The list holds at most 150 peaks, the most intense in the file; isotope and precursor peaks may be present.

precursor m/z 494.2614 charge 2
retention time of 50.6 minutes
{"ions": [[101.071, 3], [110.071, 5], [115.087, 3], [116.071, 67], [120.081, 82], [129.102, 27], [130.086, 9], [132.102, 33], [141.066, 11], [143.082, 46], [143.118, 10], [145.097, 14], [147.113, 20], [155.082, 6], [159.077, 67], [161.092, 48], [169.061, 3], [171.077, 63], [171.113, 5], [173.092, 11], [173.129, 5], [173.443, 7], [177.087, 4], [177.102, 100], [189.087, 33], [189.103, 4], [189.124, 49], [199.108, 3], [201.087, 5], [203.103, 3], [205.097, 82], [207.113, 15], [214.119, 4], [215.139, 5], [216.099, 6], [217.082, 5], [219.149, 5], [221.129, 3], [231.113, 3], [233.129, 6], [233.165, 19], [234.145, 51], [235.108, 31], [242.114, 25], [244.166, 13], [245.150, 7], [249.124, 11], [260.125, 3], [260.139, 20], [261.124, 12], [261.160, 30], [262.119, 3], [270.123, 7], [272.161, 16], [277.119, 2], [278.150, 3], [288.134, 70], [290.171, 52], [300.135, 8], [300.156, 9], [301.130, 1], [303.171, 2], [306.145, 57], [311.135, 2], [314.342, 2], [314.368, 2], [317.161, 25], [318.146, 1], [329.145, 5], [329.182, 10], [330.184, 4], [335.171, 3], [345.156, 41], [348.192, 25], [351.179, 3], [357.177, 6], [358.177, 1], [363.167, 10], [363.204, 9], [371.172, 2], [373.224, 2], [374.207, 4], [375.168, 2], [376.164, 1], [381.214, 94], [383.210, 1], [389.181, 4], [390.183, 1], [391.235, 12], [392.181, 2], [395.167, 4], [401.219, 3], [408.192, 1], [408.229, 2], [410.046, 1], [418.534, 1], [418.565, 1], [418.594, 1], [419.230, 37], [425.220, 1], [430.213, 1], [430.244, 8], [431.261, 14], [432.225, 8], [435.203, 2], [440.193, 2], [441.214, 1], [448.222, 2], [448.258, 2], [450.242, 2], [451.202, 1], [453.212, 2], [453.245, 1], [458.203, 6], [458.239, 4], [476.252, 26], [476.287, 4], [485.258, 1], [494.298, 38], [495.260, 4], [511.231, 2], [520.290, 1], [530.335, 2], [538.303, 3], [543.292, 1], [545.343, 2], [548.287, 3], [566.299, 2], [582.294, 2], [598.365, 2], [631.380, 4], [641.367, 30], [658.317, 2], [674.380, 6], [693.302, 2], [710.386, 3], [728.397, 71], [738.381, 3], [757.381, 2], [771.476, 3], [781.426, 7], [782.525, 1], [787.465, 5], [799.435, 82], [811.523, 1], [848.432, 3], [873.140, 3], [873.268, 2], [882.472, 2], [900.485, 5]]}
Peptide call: STASFIFSK
Certainty: almost certain, 99%
Molecular formula: C46H70N10O14
Theoretical neutral mass: 986.5073 Da
Precursor error: +1.0 ppm
Intensity explained: 43%
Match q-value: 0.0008
Protein: NHS-like protein 3 (NHSL3, Q9P206)
Taxon: Homo sapiens
Order not shown by the fragments: F5-I6
Annotated peaks:
147.113 → y1
234.145 → y2
381.214 → y3
641.367 → y5
728.397 → y6
799.435 → y7
900.485 → y8
189.087 → b2
260.125 → b3
129.102 → y1-18
130.086 → y1-17
363.204 → y3-18
476.287 → y4-18
710.386 → y6-18
781.426 → y7-18
882.472 → y8-18
171.077 → b2-18
242.114 → b3-18
329.145 → b4-18
161.092 → a2
485.258 → parent-18(2+)
288.134 → int(ASF-18)
306.145 → int(ASF)
330.184 → int(SFI-18)
348.192 → int(SFI)
408.229 → int(FIF)
419.230 → int(ASFI)
495.260 → int(SFIF)
120.081 → Imm-F

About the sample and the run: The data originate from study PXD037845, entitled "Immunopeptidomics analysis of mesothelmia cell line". Source species: Homo sapiens. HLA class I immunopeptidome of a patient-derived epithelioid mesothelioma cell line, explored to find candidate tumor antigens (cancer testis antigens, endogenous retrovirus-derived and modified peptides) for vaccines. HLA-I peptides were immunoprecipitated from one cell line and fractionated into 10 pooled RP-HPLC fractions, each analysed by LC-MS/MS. Protease treatment was omitted before the peptides were measured. MS/MS acquired on Orbitrap Fusion.